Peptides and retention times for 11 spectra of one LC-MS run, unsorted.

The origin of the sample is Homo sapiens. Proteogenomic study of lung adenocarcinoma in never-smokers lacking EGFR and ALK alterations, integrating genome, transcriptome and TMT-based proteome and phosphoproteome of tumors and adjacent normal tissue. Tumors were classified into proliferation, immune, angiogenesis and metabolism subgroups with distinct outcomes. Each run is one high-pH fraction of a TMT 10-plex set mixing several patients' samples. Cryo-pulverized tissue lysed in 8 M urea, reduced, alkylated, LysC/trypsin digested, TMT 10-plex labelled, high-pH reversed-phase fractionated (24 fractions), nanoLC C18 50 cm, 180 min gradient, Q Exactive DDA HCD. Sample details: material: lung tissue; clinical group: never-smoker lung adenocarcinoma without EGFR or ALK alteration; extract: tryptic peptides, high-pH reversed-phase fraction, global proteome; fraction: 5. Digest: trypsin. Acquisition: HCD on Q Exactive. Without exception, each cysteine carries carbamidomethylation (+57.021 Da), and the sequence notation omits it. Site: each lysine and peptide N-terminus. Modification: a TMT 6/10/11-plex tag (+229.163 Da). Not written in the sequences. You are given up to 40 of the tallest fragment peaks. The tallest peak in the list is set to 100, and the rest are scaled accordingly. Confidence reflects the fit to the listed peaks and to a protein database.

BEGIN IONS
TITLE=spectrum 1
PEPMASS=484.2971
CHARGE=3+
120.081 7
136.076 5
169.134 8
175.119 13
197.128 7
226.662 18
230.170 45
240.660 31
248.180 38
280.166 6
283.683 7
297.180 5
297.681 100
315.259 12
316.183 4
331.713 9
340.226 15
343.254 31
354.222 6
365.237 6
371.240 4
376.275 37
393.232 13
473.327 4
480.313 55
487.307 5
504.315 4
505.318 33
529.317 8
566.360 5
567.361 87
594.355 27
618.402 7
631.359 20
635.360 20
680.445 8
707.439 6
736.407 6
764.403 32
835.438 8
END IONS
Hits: {"IHNLIPVM[Oxidation]LR": "very strong, 99%"}
Annotated peaks: 175.119 is y1, 631.359 is y5, 316.183 is y5++, 343.254 is b1, 480.313 is b2, 240.660 is b2++, 594.355 is b3, 297.681 is b3++, 707.439 is b4, 354.222 is b4++, 371.240 is y3-CH4SO, 567.361 is y5-CH4SO, 680.445 is y6-CH4SO, 315.259 is a1, 566.360 is a3, 169.134 is int PV-CO, 197.128 is int PV, 230.170 is whole tag
RT: 134.6 min

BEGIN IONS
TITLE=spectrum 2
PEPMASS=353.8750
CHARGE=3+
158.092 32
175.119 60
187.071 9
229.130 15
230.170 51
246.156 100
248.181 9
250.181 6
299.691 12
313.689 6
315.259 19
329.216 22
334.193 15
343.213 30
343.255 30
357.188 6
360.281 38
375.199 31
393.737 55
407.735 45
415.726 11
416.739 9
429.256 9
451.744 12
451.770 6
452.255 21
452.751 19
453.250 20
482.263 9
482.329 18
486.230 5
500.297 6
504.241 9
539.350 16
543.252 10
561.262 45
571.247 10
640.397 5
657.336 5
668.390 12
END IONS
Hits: {"LRGEEAR": "very strong, 99%"}
Annotated peaks: 175.119 is y1, 246.156 is y2, 375.199 is y3, 504.241 is y4, 561.262 is y5, 343.255 is b1, 250.181 is b2++, 343.213 is b4++, 407.735 is b5++, 158.092 is y1-NH3, 229.130 is y2-NH3, 357.188 is y3-H2O, 486.230 is y4-H2O, 543.252 is y5-H2O, 482.329 is b2-NH3, 539.350 is b3-NH3, 668.390 is b4-NH3, 315.259 is a1, 187.071 is int GE, 230.170 is whole tag
RT: 57.1 min

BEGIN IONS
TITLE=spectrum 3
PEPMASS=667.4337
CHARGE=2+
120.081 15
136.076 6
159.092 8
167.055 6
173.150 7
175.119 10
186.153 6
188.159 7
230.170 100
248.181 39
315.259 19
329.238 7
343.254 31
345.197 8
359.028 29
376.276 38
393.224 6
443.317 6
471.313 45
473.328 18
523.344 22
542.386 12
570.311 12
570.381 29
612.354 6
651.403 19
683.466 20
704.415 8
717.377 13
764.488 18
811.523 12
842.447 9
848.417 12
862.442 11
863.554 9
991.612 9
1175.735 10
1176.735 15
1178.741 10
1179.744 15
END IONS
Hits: {"LQVIQFK": "very strong, 99%"}
Annotated peaks: 376.276 is y1, 523.344 is y2, 651.403 is y3, 764.488 is y4, 863.554 is y5, 991.612 is y6, 343.254 is b1, 471.313 is b2, 570.381 is b3, 683.466 is b4, 811.523 is b5, 315.259 is a1, 443.317 is a2, 542.386 is a3, 120.081 is imm F, 230.170 is whole tag
RT: 150.5 min

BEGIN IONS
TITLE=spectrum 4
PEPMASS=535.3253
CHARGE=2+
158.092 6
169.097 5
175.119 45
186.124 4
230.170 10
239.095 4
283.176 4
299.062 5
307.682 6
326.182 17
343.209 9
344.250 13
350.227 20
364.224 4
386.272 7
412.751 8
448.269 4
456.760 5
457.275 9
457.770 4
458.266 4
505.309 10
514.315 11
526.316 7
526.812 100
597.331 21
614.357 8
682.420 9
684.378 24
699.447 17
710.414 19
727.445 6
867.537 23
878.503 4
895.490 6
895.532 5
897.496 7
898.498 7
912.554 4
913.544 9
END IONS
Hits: {"RGGNLPAR": "strong, 95%"}
Annotated peaks: 175.119 is y1, 343.209 is y3, 684.378 is y7, 386.272 is b1, 614.357 is b4, 307.682 is b4++, 727.445 is b5, 364.224 is b5++, 412.751 is b6++, 895.532 is b7, 448.269 is b7++, 158.092 is y1-NH3, 326.182 is y3-NH3, 597.331 is b4-NH3, 710.414 is b5-NH3, 878.503 is b7-NH3, 699.447 is a5, 867.537 is a7, 526.316 is parent-H2O++, 526.812 is parent-NH3++, 169.097 is int PA, 230.170 is whole tag
RT: 54.8 min

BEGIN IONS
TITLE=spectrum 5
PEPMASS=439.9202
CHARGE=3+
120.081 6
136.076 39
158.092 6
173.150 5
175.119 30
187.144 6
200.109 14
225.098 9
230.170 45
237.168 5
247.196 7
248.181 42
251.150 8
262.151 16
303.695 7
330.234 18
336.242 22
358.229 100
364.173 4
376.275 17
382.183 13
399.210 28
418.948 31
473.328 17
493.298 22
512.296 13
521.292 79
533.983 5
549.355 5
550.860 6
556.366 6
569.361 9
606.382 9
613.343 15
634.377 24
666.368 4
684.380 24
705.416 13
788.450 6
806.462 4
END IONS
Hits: {"QYIATIHSR": "very strong, 99%"}
Annotated peaks: 175.119 is y1, 262.151 is y2, 399.210 is y3, 200.109 is y3++, 512.296 is y4, 613.343 is y5, 684.380 is y6, 358.229 is b1, 521.292 is b2, 634.377 is b3, 705.416 is b4, 806.462 is b5, 158.092 is y1-NH3, 382.183 is y3-NH3, 666.368 is y6-H2O, 788.450 is b5-H2O, 330.234 is a1, 493.298 is a2, 606.382 is a3, 225.098 is int HS, 251.150 is int IH, 136.076 is imm Y, 230.170 is whole tag
RT: 86.6 min

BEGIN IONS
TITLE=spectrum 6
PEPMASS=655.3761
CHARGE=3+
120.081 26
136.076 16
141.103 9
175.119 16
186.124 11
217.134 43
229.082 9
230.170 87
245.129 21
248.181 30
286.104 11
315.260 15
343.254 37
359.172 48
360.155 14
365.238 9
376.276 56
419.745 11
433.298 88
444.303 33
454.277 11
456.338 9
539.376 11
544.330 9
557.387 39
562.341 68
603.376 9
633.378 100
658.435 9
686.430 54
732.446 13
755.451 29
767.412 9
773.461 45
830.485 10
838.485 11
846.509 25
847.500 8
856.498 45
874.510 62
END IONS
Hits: {"LTIESTPFNVAEGK": "very strong, 99%"}
Annotated peaks: 376.276 is y1, 433.298 is y2, 562.341 is y3, 633.378 is y4, 732.446 is y5, 343.254 is b1, 444.303 is b2, 557.387 is b3, 686.430 is b4, 773.461 is b5, 874.510 is b6, 544.330 is y3-H2O, 539.376 is b3-H2O, 755.451 is b5-H2O, 856.498 is b6-H2O, 315.260 is a1, 658.435 is a4, 846.509 is a6, 217.134 is int PF-CO, 245.129 is int PF, 359.172 is int PFN, 120.081 is imm F, 230.170 is whole tag
RT: 156.0 min

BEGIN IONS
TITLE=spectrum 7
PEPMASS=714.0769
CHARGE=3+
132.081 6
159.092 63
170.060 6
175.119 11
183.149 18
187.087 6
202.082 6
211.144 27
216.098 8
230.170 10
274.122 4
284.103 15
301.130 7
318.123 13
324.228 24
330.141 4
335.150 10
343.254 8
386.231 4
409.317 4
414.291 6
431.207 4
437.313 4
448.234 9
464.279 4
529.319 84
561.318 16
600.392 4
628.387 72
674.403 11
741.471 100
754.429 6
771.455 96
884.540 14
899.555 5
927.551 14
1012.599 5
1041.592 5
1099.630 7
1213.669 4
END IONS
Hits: {"LADVLWNSQIPLLICR": "very strong, 99%"}
Annotated peaks: 175.119 is y1, 335.150 is y2, 448.234 is y3, 561.318 is y4, 674.403 is y5, 771.455 is y6, 386.231 is y6++, 884.540 is y7, 1012.599 is y8, 1099.630 is y9, 1213.669 is y10, 343.254 is b1, 414.291 is b2, 529.319 is b3, 628.387 is b4, 741.471 is b5, 927.551 is b6, 1041.592 is b7, 318.123 is y2-NH3, 431.207 is y3-NH3, 754.429 is y6-NH3, 600.392 is a4, 899.555 is a6, 183.149 is int IP-CO, 202.082 is int NS, 211.144 is int IP, 216.098 is int SQ, 274.122 is int IC, 301.130 is int WN, 324.228 is int IPL, 330.141 is int NSQ, 437.313 is int IPLL, 159.092 is imm W, 230.170 is whole tag
RT: 179.1 min

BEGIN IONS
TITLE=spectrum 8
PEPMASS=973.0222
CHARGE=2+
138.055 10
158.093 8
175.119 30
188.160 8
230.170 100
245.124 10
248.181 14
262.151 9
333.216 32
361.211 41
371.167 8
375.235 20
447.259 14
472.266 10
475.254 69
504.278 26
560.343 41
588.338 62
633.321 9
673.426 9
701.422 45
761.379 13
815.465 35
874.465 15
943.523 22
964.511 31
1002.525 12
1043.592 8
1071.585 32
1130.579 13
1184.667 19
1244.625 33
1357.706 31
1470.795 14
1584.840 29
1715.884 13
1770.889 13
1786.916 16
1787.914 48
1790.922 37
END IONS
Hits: {"MNLLNQQIQEELSR": "very strong, 99%"}
Annotated peaks: 175.119 is y1, 262.151 is y2, 375.235 is y3, 504.278 is y4, 633.321 is y5, 761.379 is y6, 874.465 is y7, 1002.525 is y8, 1130.579 is y9, 1244.625 is y10, 1357.706 is y11, 1470.795 is y12, 1584.840 is y13, 361.211 is b1, 475.254 is b2, 588.338 is b3, 701.422 is b4, 815.465 is b5, 943.523 is b6, 1071.585 is b7, 1184.667 is b8, 158.093 is y1-NH3, 245.124 is y2-NH3, 333.216 is a1, 447.259 is a2, 560.343 is a3, 673.426 is a4, 1043.592 is a7, 964.511 is parent-NH3++, 371.167 is int NQQ, 230.170 is whole tag
RT: 159.0 min

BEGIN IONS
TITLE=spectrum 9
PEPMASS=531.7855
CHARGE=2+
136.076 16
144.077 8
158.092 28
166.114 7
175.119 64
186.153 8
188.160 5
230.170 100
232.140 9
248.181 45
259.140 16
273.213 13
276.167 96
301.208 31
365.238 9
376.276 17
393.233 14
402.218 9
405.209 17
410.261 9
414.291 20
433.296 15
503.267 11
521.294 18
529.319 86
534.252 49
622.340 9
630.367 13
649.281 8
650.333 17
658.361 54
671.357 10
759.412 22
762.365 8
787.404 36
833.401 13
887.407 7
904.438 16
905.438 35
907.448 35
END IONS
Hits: {"ALDEETR": "very strong, 99%"}
Annotated peaks: 175.119 is y1, 276.167 is y2, 405.209 is y3, 534.252 is y4, 649.281 is y5, 762.365 is y6, 301.208 is b1, 414.291 is b2, 529.319 is b3, 658.361 is b4, 787.404 is b5, 158.092 is y1-NH3, 259.140 is y2-NH3, 273.213 is a1, 630.367 is a4, 759.412 is a5, 230.170 is whole tag
RT: 78.4 min

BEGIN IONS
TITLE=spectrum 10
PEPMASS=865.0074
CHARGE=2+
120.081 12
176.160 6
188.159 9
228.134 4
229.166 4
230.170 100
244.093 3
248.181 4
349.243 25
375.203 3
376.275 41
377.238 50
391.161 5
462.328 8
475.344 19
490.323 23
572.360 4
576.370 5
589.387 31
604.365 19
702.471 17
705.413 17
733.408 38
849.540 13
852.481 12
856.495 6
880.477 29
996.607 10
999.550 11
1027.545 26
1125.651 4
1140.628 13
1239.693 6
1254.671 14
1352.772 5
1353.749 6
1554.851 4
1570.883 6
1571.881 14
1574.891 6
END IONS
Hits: {"FLNEFFLNVK": "very strong, 99%"}
Annotated peaks: 376.275 is y1, 475.344 is y2, 589.387 is y3, 702.471 is y4, 849.540 is y5, 996.607 is y6, 1125.651 is y7, 1239.693 is y8, 1352.772 is y9, 377.238 is b1, 490.323 is b2, 604.365 is b3, 733.408 is b4, 880.477 is b5, 1027.545 is b6, 1140.628 is b7, 1254.671 is b8, 1353.749 is b9, 572.360 is y3-NH3, 349.243 is a1, 462.328 is a2, 576.370 is a3, 705.413 is a4, 852.481 is a5, 999.550 is a6, 856.495 is parent-NH3++, 228.134 is int LN, 244.093 is int NE, 375.203 is int FLN, 391.161 is int NEF, 120.081 is imm F, 230.170 is whole tag
RT: 174.9 min

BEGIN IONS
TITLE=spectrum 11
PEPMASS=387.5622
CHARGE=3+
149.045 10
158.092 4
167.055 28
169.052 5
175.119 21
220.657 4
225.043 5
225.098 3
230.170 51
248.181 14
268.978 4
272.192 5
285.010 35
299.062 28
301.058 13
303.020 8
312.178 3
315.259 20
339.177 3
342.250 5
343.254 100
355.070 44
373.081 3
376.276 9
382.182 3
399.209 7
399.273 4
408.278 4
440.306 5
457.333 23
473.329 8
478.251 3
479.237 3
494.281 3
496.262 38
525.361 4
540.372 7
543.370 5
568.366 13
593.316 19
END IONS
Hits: {"LPQPPSHR": "very strong, 99%"}
Annotated peaks: 175.119 is y1, 312.178 is y2, 399.209 is y3, 496.262 is y4, 593.316 is y5, 343.254 is b1, 440.306 is b2, 568.366 is b3, 158.092 is y1-NH3, 382.182 is y3-NH3, 478.251 is y4-H2O, 479.237 is y4-NH3, 315.259 is a1, 540.372 is a3, 225.098 is int SH, 230.170 is whole tag
RT: 81.8 min